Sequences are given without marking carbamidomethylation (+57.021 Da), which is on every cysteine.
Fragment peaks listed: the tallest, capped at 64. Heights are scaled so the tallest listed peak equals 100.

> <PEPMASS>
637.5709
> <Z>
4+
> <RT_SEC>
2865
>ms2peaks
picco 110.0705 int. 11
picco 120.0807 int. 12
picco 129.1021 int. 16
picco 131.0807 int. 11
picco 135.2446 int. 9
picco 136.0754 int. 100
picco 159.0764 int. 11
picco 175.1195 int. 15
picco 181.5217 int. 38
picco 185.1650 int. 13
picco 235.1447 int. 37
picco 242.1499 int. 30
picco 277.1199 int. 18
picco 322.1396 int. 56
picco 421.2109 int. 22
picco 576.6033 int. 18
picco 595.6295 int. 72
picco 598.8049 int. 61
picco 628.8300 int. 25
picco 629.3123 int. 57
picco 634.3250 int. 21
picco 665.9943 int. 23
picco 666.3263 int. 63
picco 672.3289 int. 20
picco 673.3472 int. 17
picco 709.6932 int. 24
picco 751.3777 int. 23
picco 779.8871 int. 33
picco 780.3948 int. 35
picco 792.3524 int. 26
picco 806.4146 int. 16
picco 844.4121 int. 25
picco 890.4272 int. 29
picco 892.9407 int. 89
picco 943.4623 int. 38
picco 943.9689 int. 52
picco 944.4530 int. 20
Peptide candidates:
- SAYVLQTPEGPHAPAAPSPSEERR: 90%
Molecular formula: C110H171N33O37 | Mass error: +1.2 ppm | Matched intensity: 64% | Bonds covered: 10 of 23
Fragment assignments:
175.1195  y1 +R
598.8049  y11^2
634.3250  y12^2 +A
751.3777  y14^2 +PH
779.8871  y15^2 +G
892.9407  y17^2 +PE
595.6295  y17^3
943.4623  y18^2 +T
629.3123  y18^3
709.6932  y20^3 +LQ
159.0764  b2 +SA
322.1396  b3 +Y
421.2109  b4 +V
131.0807  a2
242.1499  internal LQ
110.0705  Imm-H
136.0754  Imm-Y
780.3948  y15^2 13C
943.9689  y18^2 13C

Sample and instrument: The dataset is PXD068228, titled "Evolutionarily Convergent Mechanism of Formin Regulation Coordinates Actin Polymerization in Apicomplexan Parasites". The sample under study is from Toxoplasma gondii ME49. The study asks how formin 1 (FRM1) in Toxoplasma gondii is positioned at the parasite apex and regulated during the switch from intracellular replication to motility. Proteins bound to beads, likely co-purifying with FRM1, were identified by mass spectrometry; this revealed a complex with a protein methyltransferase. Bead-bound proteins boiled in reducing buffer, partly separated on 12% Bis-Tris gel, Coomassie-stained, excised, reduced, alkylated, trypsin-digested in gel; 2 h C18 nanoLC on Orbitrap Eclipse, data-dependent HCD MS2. enzyme=trypsin. Source instrument: Orbitrap Eclipse.